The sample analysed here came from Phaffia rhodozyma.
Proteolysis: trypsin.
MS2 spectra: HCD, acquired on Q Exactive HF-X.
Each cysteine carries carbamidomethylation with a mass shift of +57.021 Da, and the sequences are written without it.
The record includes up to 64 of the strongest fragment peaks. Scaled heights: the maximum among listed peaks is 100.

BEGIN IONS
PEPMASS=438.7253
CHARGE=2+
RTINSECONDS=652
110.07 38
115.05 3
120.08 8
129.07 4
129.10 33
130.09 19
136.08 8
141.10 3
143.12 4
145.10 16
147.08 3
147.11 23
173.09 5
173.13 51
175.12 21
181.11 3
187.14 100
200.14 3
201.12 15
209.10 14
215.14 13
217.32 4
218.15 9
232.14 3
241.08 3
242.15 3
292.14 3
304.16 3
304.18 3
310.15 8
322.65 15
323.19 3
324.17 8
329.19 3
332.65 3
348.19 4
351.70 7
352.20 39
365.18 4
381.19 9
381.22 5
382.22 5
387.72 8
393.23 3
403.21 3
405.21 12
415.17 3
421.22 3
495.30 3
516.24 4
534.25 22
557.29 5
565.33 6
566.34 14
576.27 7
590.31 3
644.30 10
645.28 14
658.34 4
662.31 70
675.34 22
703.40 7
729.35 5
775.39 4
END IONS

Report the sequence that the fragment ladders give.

The precursor has m/z 438.7253 and charge 2+, which gives a neutral mass of 875.436 Da.

y ladder as read from the C-terminus, with water plus a proton (19.018) as the base:
y1 175.12: +156.10 = R
y2 304.16: +129.04 = E
y3 405.21: +101.05 = T
y4 534.25: +129.04 = E
y5 662.31: +128.06 = Q
y6 775.39: +113.08 = L/I
The gap from the last y ion to the whole peptide (MH+) is 101.05, which corresponds to T

The assignment is TLQETER, and calculation gives its mass as 875.435 Da. These steps cannot tell L from I.

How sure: firm
Matched peaks:
187.14  a2
662.31  y5
534.25  y4
175.12  y1
322.65  y5-H2O^2
645.28  y5-NH3
215.14  b2
405.21  y3
644.30  y5-H2O
516.24  y4-H2O
775.39  y6
304.16  y2